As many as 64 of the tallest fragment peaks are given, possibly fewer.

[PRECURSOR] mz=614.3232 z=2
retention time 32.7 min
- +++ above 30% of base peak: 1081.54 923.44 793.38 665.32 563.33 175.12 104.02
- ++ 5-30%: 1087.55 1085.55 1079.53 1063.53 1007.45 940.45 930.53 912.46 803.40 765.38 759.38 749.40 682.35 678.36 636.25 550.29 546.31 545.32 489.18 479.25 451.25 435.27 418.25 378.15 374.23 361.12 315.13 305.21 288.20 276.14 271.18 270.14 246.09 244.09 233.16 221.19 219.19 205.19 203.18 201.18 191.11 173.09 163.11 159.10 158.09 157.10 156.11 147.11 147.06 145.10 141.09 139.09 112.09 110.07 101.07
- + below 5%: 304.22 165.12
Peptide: (+304.21)-C(+71.04)ADQFIR
Reliability: 0.90
Other candidates: none close
PTMs: an iTRAQ 8-plex tag on the N-terminus and propionamide on C1
Mass error: -5.4 ppm
Explained intensity: 55%
Bond coverage: 6 of 6
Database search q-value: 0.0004
Observed mass: 1226.632 Da
Order not shown by the fragments: none
Assigned peaks: 175.12 = y1 | 288.20 = y2 | 435.27 = y3 | 563.33 = y4 | 678.36 = y5 | 749.40 = y6 | 479.25 = b1 | 550.29 = b2 | 665.32 = b3 | 793.38 = b4 | 940.45 = b5 | 158.09 = y1-NH3 | 271.18 = y2-NH3 | 418.25 = y3-NH3 | 545.32 = y4-H2O | 546.31 = y4-NH3 | 923.44 = b5-NH3 | 765.38 = a4 | 912.46 = a5 | 244.09 = internal DQ | 276.14 = internal QF | 315.13 = internal ADQ | 101.07 = imm. Q | 112.09 = imm. R-NH3

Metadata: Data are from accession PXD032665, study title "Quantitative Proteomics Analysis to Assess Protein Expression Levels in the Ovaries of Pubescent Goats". The biological material was derived from Capra hircus. Recorded for this sample: strain: Anhui white goat; material: ovary; itraq mix: prepubertal and pubertal ovaries. Digest: trypsin. MS instrument: Q Exactive HF.